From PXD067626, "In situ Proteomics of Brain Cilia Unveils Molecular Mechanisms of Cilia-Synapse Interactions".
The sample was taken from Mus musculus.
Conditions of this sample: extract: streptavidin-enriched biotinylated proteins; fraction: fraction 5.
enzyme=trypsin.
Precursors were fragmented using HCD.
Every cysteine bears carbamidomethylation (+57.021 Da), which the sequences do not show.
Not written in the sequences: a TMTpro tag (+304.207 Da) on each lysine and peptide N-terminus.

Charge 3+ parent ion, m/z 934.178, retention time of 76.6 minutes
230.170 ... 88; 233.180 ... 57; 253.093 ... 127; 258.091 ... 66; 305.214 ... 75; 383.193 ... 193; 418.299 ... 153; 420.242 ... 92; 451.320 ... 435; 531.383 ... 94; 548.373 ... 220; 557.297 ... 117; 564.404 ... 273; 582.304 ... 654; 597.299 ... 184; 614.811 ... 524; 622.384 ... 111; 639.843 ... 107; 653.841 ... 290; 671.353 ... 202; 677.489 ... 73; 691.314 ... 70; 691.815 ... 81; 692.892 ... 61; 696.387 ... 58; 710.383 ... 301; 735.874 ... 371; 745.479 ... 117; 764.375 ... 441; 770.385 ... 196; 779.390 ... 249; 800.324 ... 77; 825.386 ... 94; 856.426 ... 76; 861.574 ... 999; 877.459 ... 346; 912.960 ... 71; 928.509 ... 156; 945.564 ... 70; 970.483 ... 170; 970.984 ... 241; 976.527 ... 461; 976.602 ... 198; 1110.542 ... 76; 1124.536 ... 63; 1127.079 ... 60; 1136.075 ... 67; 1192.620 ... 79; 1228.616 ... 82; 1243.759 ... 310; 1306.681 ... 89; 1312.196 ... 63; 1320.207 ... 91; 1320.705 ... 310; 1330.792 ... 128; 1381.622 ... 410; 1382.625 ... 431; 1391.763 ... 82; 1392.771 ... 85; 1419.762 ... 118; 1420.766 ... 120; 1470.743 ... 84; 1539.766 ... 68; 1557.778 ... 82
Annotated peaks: {"451.320": "y1 +K", "564.404": "y2 +I", "677.489": "y3 +I", "861.574": "y5 +PS", "976.602": "y6 +D", "1243.759": "y9 +PGI", "622.384": "y9^2+", "1330.792": "y10 +S", "420.242": "b1 +D", "764.375": "b4 +TQD", "877.459": "b5 +I", "976.527": "b6 +V", "557.297": "b7^2+ +H", "1228.616": "b8 +D", "614.811": "b8^2+", "671.353": "b9^2+ +L", "1470.743": "b10 +E", "735.874": "b10^2+", "1557.778": "b11 +S", "779.390": "b11^2+", "856.426": "b13^2+ +PG", "970.483": "b15^2+ +ID", "1539.766": "b11-H2O", "770.385": "b11-H2O^2+", "928.509": "precursor-NH3^3+", "253.093": "internal-HD", "383.193": "internal-PGID", "305.214": "whole tag", "970.984": "b15^2+ 13C"}
Leading candidate: DTQDIVHDLESPGIDPSIIK
Certainty: 99%
PTMs: only the fixed ones | Elemental formula: C111[13C]14H204N26[15N]4O41 | Matched intensity: 58% | Backbone bonds with an ion: 15 of 19 | Protein match: Microtubule-actin cross-linking factor 1, isoforms 6/7 (Macf1, Q69ZZ9) | Protein positions: 1941-1960 | Species: Mus musculus | Order not shown by the fragments: T2-D4, P12-G13, P16-S17